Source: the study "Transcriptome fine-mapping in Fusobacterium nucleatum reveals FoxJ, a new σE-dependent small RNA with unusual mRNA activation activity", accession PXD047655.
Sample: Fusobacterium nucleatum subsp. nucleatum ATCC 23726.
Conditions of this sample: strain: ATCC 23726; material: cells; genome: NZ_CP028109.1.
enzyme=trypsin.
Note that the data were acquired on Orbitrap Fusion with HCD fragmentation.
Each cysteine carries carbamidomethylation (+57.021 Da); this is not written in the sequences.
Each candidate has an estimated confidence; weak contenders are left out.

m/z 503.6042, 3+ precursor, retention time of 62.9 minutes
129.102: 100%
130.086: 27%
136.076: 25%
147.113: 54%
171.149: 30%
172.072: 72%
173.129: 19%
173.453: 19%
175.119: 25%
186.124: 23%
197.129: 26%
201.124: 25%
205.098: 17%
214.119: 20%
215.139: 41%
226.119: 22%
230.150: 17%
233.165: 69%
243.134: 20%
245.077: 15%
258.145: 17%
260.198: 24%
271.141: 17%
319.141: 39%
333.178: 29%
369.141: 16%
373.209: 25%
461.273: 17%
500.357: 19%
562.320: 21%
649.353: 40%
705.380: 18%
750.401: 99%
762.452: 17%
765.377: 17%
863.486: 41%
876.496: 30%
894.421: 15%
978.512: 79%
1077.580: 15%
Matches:
#1 IFGNVDITSTKGEK (99%)
Molecular formula: C66H109N17O23; Calculated mass: 1507.7882 Da; Precursor mass error: +1.7 ppm; Explained intensity: 70%; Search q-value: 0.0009; Protein match: Organic solvent tolerance-like N-terminal domain-containing protein (HMPREF0397_0632, D5RBP7); Position in protein: 326-339; Order not fixed by the main ion series: I1-N4, G12-E13
Peak identities: y1+ 147.113 | y3+ 333.178 | y4+ 461.273 | y5+ 562.320 | y6+ 649.353 | y7+ 750.401 | y8+ 863.486 | y9+ 978.512 | y10+ 1077.580 | y1-H2O+ 129.102 | y1-NH3+ 130.086 | y2-H2O+ 258.145 | a2+ 233.165 | internal GN 172.072 | internal KG 186.124 | internal IT-H2O 197.129 | internal FG 205.098 | internal NV 214.119 | internal IT 215.139 | internal TK 230.150 | internal GNV 271.141 | internal FGN 319.141